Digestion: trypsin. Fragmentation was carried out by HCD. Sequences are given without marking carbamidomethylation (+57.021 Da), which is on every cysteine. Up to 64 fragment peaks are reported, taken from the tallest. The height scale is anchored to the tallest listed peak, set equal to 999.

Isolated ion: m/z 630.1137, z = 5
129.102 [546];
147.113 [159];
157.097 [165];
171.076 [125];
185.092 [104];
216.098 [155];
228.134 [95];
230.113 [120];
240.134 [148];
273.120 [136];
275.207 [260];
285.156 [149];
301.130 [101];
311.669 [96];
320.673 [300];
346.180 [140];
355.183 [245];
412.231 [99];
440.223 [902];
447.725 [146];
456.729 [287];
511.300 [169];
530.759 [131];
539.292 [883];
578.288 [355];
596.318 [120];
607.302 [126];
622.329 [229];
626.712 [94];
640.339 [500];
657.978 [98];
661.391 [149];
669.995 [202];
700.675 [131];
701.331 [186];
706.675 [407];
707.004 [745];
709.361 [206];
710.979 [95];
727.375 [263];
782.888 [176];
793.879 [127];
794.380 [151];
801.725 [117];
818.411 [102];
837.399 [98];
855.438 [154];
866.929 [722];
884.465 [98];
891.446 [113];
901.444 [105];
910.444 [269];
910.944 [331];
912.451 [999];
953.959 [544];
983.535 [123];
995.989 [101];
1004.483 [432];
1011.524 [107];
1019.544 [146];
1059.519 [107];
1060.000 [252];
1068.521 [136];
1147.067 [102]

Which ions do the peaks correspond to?
| m/z | ion |
|---|---|
| 129.102 | y1-H2O |
| 147.113 | y1 |
| 157.097 | GV internal |
| 185.092 | SP internal |
| 216.098 | SQ internal |
| 228.134 | VQ internal |
| 230.113 | QT internal |
| 273.120 | SQG internal |
| 275.207 | y2 |
| 285.156 | QGV internal |
| 311.669 | b6-H2O++ |
| 320.673 | b6++ |
| 355.183 | b7-H2O++ |
| 412.231 | a4 |
| 440.223 | b4 |
| 447.725 | b9-H2O++ |
| 456.729 | b9++ |
| 511.300 | a5 |
| 539.292 | b5 |
| 578.288 | y14+++ |
| 607.302 | y15+++ |
| 622.329 | b6-H2O |
| 626.712 | p-NH3^5 |
| 640.339 | b6 |
| 661.391 | y5 |
| 669.995 | y17+++ |
| 709.361 | b7-H2O |
| 727.375 | b7 |
| 782.888 | y12++ |
| 818.411 | y13++ |
| 855.438 | b8 |
| 866.929 | y14++ |
| 891.446 | y7 |
| 901.444 | y15-H2O++ |
| 910.444 | y15++ |
| 910.944 | y15++ iso1 |
| 912.451 | b9 |
| 953.959 | y16++ |
| 995.989 | y17-NH3++ |
| 1004.483 | y17++ |
| 1011.524 | b10 |
| 1019.544 | y8 |
| 1059.519 | y18-H2O++ |
| 1060.000 | y18-NH3++ |
| 1068.521 | y18++ |

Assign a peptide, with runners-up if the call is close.
RGPEVTSQGVQTSSPACKQEKDDKEEKK, very high

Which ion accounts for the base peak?
m/z 912.451, ion b9, the first 9 residues (RGPEVTSQG), charge 1+.

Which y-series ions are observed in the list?
y1, y2, y5, y7, y8, y12, y13, y14, y15, y16, y17 and y18.

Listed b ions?
b4, b5, b6, b7, b8, b9 and b10.

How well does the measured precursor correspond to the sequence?
The calculated m/z equals 630.1135; accordingly, the error equals +0.4 ppm.